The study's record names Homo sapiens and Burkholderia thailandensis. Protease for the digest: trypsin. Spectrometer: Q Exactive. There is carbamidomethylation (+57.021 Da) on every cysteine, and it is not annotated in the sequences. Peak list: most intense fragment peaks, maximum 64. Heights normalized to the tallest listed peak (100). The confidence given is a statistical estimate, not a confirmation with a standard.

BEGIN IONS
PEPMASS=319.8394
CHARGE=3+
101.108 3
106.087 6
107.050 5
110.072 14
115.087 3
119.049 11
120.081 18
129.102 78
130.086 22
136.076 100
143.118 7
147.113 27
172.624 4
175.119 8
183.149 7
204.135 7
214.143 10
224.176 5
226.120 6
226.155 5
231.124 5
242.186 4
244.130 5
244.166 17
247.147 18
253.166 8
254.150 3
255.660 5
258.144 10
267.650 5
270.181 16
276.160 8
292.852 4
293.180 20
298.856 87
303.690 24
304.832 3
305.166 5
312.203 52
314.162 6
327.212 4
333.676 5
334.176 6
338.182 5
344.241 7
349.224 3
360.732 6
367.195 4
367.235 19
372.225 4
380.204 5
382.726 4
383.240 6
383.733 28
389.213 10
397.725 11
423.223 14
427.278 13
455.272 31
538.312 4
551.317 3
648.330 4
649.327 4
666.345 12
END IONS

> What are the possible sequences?
YKDKFEK
Confidence: firm
Could also be: none

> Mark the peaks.
101.108 → imm K
120.081 → imm F
129.102 → y1-H2O
130.086 → y1-NH3
136.076 → imm Y
147.113 → y1
258.144 → y2-H2O
267.650 → y4-NH3++
276.160 → y2
314.162 → p-NH3+++
333.676 → y5++
372.225 → internal KDK
389.213 → y6-NH3++
397.725 → y6++
423.223 → y3
551.317 → y4
648.330 → y5-H2O
649.327 → y5-NH3
666.345 → y5

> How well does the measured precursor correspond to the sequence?
That is an error of -0.4 ppm, since the calculated m/z is 319.8395.

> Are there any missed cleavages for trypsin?
2, namely after K2 and K4.

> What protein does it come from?
Dihydrolipoyllysine-residue succinyltransferase component of 2-oxoglutarate dehydrogenase complex (sucB, A0AAW9D1H6, Burkholderia thailandensis), residues 221 to 227.